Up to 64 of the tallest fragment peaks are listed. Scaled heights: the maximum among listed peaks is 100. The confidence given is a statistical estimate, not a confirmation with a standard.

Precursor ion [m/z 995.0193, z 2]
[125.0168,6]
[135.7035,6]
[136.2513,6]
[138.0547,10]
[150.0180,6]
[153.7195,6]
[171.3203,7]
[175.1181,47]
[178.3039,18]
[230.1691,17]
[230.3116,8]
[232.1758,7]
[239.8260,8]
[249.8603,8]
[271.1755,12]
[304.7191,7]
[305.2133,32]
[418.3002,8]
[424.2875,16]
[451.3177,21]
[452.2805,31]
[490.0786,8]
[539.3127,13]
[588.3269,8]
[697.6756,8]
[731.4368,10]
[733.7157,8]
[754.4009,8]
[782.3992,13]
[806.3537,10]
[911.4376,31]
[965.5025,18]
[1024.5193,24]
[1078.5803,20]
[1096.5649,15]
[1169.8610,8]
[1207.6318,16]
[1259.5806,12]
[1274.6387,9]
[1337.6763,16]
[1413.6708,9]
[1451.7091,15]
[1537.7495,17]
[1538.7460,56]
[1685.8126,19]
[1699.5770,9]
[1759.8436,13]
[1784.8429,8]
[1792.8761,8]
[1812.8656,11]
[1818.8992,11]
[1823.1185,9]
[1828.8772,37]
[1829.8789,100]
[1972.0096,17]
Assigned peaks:
175.1181 → y1+ +R
731.4368 → y7+
965.5025 → y9+ +AM[Dioxidation]
1078.5803 → y10+ +I
1207.6318 → y11+ +E
1537.7495 → y14+ +SNE
452.2805 → b1+ +[TMTpro]-F
539.3127 → b2+ +S
782.3992 → b4+ +NE
911.4376 → b5+ +E
1024.5193 → b6+ +I
271.1755 → y2-NH3+
424.2875 → a1+
754.4009 → a4+
305.2133 → tag ion
Match: [TMTpro]-FSNEEIAM[Dioxidation]ATVTALR
Estimated probability: 85%
Mods: a TMTpro tag on the N-terminus and dioxidation on M8; Calculated monoisotopic mass: 1988.0209 Da; Error: +1.6 ppm; Bond coverage: 7 of 14; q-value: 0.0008; Precursor neutral mass: 1988.024 Da; Order not fixed by the main ion series: N3-E4, A7-M8, A9-L14

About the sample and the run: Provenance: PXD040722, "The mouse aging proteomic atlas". The origin of the sample is Mus musculus. Conditions of this sample: strain: C57BL/6J; genotype: wild type; mixed in run: ages 6, 15, 24 and 30 months. enzyme=trypsin. The peptides were measured on Orbitrap Fusion Lumos.